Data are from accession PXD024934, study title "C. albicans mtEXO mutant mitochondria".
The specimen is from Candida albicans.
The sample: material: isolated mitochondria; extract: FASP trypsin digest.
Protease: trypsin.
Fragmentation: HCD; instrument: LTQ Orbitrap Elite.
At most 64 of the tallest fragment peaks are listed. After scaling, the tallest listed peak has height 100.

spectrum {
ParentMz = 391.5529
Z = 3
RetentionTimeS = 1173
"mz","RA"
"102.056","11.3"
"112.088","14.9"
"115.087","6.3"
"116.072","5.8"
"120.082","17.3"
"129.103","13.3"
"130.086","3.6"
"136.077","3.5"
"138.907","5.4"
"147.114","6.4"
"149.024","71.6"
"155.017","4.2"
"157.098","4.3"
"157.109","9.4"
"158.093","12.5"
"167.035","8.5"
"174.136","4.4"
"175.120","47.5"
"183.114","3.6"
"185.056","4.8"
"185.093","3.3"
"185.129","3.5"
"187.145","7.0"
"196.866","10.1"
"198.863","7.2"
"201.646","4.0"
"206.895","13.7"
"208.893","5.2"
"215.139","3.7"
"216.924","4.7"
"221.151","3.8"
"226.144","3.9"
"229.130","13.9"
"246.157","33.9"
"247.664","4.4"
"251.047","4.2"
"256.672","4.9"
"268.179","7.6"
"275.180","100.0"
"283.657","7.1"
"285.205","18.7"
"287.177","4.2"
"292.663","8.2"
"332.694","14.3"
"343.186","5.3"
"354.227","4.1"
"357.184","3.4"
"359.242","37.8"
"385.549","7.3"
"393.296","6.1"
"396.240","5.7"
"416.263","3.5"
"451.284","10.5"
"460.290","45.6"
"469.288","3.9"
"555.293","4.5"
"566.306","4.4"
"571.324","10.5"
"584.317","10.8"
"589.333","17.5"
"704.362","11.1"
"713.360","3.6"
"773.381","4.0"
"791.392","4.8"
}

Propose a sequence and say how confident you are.
1. RKPSDETLAR | near certain

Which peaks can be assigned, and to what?
102.056 imm(E), 112.088 imm(R-NH3), 157.098 int PS-CO, 157.109 y1-H2O, 158.093 y1-NH3, 175.120 y1, 185.093 int PS, 185.129 int LA, 187.145 int TL-CO, 215.139 int TL, 226.144 b4-H2O²⁺, 229.130 y2-NH3, 246.157 y2, 268.179 b2-NH3, 283.657 b5-H2O²⁺, 285.205 b2, 292.663 b5²⁺, 357.184 b6²⁺, 359.242 y3, 385.549 precursor-H2O³⁺, 451.284 b4-H2O, 460.290 y4, 469.288 b4, 566.306 b5-H2O, 571.324 y5-H2O, 584.317 b5, 589.333 y5, 704.362 y6, 713.360 b6, 773.381 y7-H2O, 791.392 y7

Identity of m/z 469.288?
m/z 469.288, ion b4, the first 4 residues (RKPS), charge 1+.

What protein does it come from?
Uncharacterized protein (EMF1, A0A1D8PQ33), residues 167 to 176.